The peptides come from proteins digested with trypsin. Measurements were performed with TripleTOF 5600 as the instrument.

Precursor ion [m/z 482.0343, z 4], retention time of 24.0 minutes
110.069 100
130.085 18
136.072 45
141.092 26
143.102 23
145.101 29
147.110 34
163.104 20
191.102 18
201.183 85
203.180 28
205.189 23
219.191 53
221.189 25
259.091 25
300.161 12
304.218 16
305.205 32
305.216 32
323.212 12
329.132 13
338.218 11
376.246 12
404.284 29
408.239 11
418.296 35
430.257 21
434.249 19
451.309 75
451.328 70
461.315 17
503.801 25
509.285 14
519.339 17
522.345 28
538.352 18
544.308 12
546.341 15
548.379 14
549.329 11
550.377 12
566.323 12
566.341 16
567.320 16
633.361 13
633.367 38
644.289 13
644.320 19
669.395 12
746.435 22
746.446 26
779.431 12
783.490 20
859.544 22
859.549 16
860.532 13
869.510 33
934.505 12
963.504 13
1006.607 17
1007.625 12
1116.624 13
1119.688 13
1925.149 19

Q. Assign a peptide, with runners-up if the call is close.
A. [+304.2054]-RGDILFLHMSK[+304.2054]
Confidence in the match: 0.99

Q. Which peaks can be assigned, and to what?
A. 451.309 [y1] | 538.352 [y2] | 669.395 [y3] | 461.315 [b1] | 633.361 [b3] | 746.446 [b4] | 859.544 [b5] | 1006.607 [b6] | 503.801 [b6++] | 1119.688 [b7] | 110.069 [Imm-H] | 305.216 [intact tag]

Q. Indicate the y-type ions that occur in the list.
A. y1, y2 and y3.

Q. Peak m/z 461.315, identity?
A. The m/z 461.315 peak is b1, meaning the first residue (R), charge 1+.